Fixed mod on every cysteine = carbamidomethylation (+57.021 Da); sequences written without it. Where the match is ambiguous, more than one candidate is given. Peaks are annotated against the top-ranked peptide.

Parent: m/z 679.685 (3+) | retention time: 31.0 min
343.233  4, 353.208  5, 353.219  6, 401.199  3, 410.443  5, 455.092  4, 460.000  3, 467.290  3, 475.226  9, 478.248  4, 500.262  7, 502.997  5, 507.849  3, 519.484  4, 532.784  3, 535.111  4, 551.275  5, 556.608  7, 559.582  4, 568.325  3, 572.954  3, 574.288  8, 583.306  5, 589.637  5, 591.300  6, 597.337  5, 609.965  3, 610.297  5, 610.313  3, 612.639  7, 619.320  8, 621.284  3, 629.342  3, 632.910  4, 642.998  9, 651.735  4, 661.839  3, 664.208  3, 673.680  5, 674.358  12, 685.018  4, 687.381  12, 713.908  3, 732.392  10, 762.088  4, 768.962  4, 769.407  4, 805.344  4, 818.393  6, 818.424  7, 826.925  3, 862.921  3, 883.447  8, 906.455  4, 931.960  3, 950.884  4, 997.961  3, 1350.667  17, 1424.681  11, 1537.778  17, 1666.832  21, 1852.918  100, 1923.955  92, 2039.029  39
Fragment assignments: 1852.918 -> y16, 1923.955 -> y17, 1666.832 -> y14, 1537.778 -> y13, 1350.667 -> b12, 687.381 -> y6, 1424.681 -> y12, 732.392 -> b13(2+), 475.226 -> y4, 574.288 -> y5, 883.447 -> y15(2+), 818.424 -> y7, 500.262 -> b5, 591.300 -> y10(2+), 353.219 -> b4-H2O, 673.680 -> precursor-H2O(3+), 769.407 -> y13(2+), 478.248 -> y8(2+), 931.960 -> b17(2+), 610.313 -> b11(2+), 532.784 -> b10-H2O(2+), 401.199 -> y7-NH3(2+)
Shortlist:
  IASVELDKPEHMIVGQDR: near certain, 99%
Molecular formula: C87H145N25O29S | Theoretical neutral mass: 2036.0361 Da | Explained intensity: 62% | Bonds covered: 13 of 17 | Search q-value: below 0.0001 | Precursor neutral mass: 2036.033 Da

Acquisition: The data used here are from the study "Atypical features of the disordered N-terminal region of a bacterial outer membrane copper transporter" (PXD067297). The origin of the sample is Caulobacter vibrioides NA1000. The sample: strain: NA1000; medium: PYE. Protein digestion was performed with trypsin. Measurements were performed with timsTOF Pro as the instrument.